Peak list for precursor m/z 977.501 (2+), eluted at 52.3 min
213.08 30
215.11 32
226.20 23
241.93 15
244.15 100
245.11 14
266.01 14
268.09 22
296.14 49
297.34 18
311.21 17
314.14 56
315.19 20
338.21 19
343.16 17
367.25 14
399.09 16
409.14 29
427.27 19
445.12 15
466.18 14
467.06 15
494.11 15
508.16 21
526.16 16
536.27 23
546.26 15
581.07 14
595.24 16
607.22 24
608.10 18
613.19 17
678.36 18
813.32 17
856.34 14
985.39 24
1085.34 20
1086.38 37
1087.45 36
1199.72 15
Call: VLTLVDDITENQFQYR (0.99)
Formula: C87H136N22O29; Calculated monoisotopic mass: 1952.9844 Da; Intensity explained: 35%; Source protein: Nucleoside 2-deoxyribosyltransferase (zpcG, S5DTN4); Residues: 114-129; Taxon: Bacillus subtilis
Assignments: 338.21 (y2) | 466.18 (y3) | 613.19 (y4) | 1085.34 (y8) | 213.08 (b2) | 314.14 (b3) | 427.27 (b4) | 526.16 (b5) | 595.24 (y4-H2O) | 296.14 (b3-H2O) | 409.14 (b4-H2O) | 508.16 (b5-H2O) | 399.09 (a4)

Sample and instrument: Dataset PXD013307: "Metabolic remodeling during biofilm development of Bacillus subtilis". The sample material stems from Bacillus subtilis subsp. subtilis NCIB 3610 = ATCC 6051 = DSM 10. Experimental condition: strain: NCIB 3610; material: pellicle biofilm cells; time: 28 h. enzyme=trypsin. Note that fragmentation was by HCD. Fragment masses are of low resolution, good to about 0.5 m/z.